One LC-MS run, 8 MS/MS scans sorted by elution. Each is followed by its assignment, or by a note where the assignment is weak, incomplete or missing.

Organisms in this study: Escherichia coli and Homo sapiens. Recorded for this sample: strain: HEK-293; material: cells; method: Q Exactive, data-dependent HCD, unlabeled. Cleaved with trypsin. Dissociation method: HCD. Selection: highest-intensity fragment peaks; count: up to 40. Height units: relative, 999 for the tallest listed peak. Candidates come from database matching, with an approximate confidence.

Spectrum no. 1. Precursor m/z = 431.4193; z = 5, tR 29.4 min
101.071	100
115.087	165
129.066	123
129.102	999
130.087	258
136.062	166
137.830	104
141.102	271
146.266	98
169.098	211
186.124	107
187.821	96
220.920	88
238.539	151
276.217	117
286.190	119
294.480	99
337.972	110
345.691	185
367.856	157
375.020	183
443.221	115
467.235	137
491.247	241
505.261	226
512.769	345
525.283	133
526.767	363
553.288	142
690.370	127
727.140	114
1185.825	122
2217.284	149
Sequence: KAEGGGGGGRPGAPAAGDGKTEQK [highly likely, 90%]
Identified fragments:
129.102 → y1-H2O
526.767 → b13++
130.087 → y1-NH3
491.247 → b12++
505.261 → y4
345.691 → y6++
367.856 → y11+++
467.235 → y9++
690.370 → y6
443.221 → b5
101.071 → imm Q

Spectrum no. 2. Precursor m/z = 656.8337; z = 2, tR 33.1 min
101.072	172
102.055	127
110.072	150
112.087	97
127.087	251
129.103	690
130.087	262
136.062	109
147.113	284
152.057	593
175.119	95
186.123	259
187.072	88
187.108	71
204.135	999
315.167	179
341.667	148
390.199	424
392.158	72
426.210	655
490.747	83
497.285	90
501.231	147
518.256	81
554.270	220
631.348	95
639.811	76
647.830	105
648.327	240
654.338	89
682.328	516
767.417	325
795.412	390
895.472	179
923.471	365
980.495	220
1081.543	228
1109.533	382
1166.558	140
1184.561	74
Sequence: TFKATVQM(ox)GEGK [about even, 45%]; else TFKATVQM(ox)EGGK [less likely, 25%]
Identified fragments (top candidate):
204.135 → y2
129.103 → y1-H2O
390.199 → y4
1109.533 → b10
923.471 → b8
147.113 → y1
130.087 → y1-NH3
186.123 → y2-H2O
648.327 → precursor-NH3++
1081.543 → a10
980.495 → b9
895.472 → a8
315.167 → y3-H2O
101.072 → imm Q
1166.558 → b11
102.055 → imm E
647.830 → precursor-H2O++
631.348 → b6-NH3
490.747 → b9++
187.108 → y2-NH3

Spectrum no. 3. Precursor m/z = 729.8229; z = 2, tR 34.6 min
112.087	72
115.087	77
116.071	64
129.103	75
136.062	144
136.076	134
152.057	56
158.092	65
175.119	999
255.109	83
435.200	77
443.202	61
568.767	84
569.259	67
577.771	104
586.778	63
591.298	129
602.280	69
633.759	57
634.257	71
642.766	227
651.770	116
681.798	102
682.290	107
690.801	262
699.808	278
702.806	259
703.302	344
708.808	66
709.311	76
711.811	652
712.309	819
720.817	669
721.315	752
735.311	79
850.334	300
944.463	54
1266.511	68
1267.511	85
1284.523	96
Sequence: GGGDRYEDRYDR [highly likely, 90%]
Identified fragments:
175.119 → y1
721.315 → precursor-NH3++
720.817 → precursor-H2O++
850.334 → b8
642.766 → b11++
136.076 → imm Y
591.298 → y4-H2O
577.771 → y8-H2O++
1284.523 → b11
1267.511 → b11-NH3
735.311 → b7
435.200 → y3-H2O
112.087 → imm R-NH3
634.257 → b11-NH3++
1266.511 → b11-H2O
158.092 → y1-NH3
586.778 → y8++
443.202 → b5
633.759 → b11-H2O++

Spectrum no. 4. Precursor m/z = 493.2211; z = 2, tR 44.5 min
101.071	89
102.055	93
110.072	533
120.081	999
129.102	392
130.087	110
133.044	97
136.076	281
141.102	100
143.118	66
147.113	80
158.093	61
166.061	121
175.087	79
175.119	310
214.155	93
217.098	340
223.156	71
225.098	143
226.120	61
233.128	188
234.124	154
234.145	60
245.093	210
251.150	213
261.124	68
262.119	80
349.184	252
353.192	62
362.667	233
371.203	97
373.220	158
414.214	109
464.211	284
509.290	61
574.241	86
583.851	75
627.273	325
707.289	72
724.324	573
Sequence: FNPYDSSR [almost certain, 99%]
Identified fragments:
120.081 → imm F
724.324 → y6
627.273 → y5
175.119 → y1
464.211 → y4
136.076 → imm Y
349.184 → y3
362.667 → y6++
245.093 → b2-NH3
233.128 → internal PY-CO
234.124 → a2
262.119 → b2
261.124 → internal PY
158.093 → y1-NH3

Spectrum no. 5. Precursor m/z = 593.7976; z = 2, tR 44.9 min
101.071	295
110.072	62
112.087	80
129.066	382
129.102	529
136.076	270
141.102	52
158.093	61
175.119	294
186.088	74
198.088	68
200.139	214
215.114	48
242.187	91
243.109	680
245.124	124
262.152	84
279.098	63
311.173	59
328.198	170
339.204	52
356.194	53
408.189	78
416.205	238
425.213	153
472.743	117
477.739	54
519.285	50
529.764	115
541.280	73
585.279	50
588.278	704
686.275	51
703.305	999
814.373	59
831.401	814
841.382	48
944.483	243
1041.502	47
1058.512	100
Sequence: GANLKDYYSR [almost certain, 99%]
Identified fragments:
703.305 → y5
831.401 → y6
588.278 → y4
243.109 → b3
129.066 → b2
101.071 → a2
175.119 → y1
136.076 → imm Y
944.483 → y7
416.205 → y6++
328.198 → a4
425.213 → y3
245.124 → y2-NH3
472.743 → y7++
529.764 → y8++
242.187 → internal LK
262.152 → y2
112.087 → imm R-NH3
408.189 → y3-NH3
186.088 → internal AN
279.098 → internal DY
158.093 → y1-NH3
814.373 → y6-NH3
356.194 → b4
686.275 → y5-NH3
585.279 → precursor-NH3++
215.114 → a3
1041.502 → y8-NH3

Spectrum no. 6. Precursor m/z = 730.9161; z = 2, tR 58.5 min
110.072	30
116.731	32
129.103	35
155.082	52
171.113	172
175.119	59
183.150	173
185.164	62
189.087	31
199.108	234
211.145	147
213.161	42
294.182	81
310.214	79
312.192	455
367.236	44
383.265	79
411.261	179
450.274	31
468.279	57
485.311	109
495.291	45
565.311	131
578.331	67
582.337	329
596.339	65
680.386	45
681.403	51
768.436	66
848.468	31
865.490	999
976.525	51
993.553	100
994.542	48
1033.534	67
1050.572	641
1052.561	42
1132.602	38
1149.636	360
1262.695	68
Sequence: TPLVKDIIMSSTR [highly likely, 90%]
Identified fragments:
1050.572 → y9
312.192 → b3
1149.636 → y10
199.108 → b2
411.261 → b4
183.150 → internal PL-CO
171.113 → a2
211.145 → internal PL
294.182 → b3-H2O
310.214 → internal PLV
383.265 → a4
1033.534 → y9-NH3
185.164 → internal LV-CO
175.119 → y1
680.386 → y12++
213.161 → internal LV
1132.602 → y10-NH3
189.087 → internal ST

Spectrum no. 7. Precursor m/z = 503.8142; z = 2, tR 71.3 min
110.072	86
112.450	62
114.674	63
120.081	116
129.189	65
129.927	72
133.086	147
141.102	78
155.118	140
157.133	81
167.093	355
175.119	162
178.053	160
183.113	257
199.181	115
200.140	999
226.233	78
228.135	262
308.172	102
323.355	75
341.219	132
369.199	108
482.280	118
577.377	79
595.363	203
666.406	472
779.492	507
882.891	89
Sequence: INLIIHQR [highly likely, 90%]
Identified fragments:
200.140 → a2
779.492 → y6
666.406 → y5
228.135 → b2
175.119 → y1
341.219 → b3
110.072 → imm H

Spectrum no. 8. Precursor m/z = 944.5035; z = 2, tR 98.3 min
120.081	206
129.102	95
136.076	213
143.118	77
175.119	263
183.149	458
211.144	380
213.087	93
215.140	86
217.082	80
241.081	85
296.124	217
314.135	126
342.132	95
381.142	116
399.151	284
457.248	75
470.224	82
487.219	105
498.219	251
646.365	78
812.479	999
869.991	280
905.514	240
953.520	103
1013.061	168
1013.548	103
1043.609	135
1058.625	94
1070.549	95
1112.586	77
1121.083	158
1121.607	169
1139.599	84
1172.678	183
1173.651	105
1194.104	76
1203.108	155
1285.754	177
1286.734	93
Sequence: no peptide assigned